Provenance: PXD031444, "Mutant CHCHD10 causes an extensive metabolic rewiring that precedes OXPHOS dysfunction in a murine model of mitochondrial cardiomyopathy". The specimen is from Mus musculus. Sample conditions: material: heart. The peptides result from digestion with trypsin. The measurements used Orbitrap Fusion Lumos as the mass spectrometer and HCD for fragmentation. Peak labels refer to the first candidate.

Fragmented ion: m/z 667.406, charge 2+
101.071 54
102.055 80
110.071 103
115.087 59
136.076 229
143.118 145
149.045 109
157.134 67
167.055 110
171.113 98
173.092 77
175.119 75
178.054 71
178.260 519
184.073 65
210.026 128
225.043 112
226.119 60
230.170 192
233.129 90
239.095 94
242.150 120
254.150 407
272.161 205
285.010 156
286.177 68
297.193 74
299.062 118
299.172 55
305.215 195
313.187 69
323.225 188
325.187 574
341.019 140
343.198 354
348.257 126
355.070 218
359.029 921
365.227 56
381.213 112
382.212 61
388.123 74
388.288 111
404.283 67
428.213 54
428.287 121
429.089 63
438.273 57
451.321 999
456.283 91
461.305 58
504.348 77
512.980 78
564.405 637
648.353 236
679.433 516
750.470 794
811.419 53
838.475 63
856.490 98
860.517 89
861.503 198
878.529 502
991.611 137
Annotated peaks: 451.32 y1 +K[+304.2071] | 564.41 y2 +I | 679.43 y3 +D | 750.47 y4 +A | 878.53 y5 +Q | 991.61 y6 +L | 171.11 b2 +GI | 272.16 b3 +T | 343.20 b4 +A | 456.28 b5 +L | 860.52 y5-18 | 861.50 y5-17 | 254.15 b3-18 | 325.19 b4-18 | 438.27 b5-18 | 143.12 a2 | 428.29 a5 | 173.09 internal TA | 242.15 internal LQ | 286.18 internal ITA | 313.19 internal ALQ | 428.21 internal LQAD | 101.07 imm. Q | 305.22 whole tag
Potential peptides:
* GITALQADIK[+304.2071] 0.99
PTMs: a TMTpro tag on K10
Bonds covered: 8 of 9
Protein match: Polyribonucleotide nucleotidyltransferase 1, mitochondrial (Pnpt1, Q8K1R3)
Organism: Mus musculus
Residues whose order the peaks leave open: G1-I2